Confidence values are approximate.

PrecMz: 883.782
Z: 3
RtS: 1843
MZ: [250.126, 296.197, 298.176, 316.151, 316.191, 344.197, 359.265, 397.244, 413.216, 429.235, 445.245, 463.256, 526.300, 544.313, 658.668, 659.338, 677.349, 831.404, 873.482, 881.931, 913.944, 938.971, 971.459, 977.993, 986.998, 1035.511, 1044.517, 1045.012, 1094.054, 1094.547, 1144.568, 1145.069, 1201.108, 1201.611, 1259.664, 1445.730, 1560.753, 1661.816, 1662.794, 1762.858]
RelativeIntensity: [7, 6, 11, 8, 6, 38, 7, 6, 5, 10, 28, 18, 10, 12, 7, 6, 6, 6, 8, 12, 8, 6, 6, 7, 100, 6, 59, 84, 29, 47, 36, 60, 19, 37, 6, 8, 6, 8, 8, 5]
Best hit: FTLTVDPLTTDADEKEHTFELVK
Chance of being right: 50%
Lower-ranked matches: FTITVDPLTTDADEKEHTFELVK [50%]
These differ only by I and L, which have the same mass.
Precursor neutral mass: 2648.324 Da
Explained peaks, taking the likeliest candidate:
316.151  int TVD
344.197  b3-18
359.265  y3
429.235  int LTVD
445.245  b4-18
463.256  b4
544.313  b5-18
659.338  b6-18
677.349  b6
831.404  y14^2
873.482  y7
881.931  y15^2
977.993  y17-18^2
986.998  y17^2
1035.511  y18-18^2
1044.517  y18^2
1045.012  y18^2 isotope
1094.054  y19^2
1094.547  y19^2 isotope
1144.568  y20^2
1145.069  y20^2 isotope
1201.108  y21^2
1201.611  y21^2 isotope
1259.664  y10
1445.730  y12
1560.753  y13
1661.816  y14
1762.858  y15

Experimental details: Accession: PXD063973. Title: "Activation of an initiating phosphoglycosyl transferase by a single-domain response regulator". Sample species: Myxococcus xanthus DK 1622. Sample details: strain: DK1622 background; material: cells. The protease used was trypsin. The measurements used Orbitrap Exploris 480 as the mass spectrometer and HCD for fragmentation.